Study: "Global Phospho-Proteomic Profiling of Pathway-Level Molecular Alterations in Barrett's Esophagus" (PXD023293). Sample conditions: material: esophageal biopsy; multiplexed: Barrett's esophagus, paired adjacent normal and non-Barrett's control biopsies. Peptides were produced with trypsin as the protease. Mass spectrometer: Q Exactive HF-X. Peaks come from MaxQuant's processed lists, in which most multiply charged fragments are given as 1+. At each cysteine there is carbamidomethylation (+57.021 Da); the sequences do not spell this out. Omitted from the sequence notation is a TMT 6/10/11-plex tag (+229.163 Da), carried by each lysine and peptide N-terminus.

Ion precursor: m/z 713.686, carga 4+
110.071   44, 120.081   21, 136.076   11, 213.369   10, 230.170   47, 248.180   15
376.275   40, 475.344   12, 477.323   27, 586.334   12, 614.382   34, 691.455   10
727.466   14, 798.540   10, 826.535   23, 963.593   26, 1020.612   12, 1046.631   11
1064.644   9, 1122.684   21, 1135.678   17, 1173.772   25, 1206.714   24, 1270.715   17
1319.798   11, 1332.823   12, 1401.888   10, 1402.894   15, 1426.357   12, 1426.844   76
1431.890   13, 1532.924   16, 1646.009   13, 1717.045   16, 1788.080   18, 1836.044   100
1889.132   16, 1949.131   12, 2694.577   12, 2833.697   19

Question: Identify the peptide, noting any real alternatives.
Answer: RLDLVHTAALMLDKNNLVK
Reliability: almost certain, 99%
Alternatives: -

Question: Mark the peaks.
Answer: 376.275: y1, 475.344: y2, 1173.772: y6, 1401.888: y8, 1532.924: y9, 1646.009: y10, 1717.045: y11, 1788.080: y12, 1889.132: y13, 614.382: b3, 727.466: b4, 826.535: b5, 963.593: b6, 1064.644: b7, 1135.678: b8, 1206.714: b9, 1319.798: b10, 1046.631: b7-18, 798.540: a5, 1426.357: parent(2+), 110.071: H immonium, 230.170: whole tag, 1402.894: y8 M+1

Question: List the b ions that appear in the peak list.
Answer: b3, b4, b5, b6, b7, b8, b9 and b10.

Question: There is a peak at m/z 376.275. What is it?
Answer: Ion y1 is the peak at m/z 376.275: the last residue (K), charge 1+.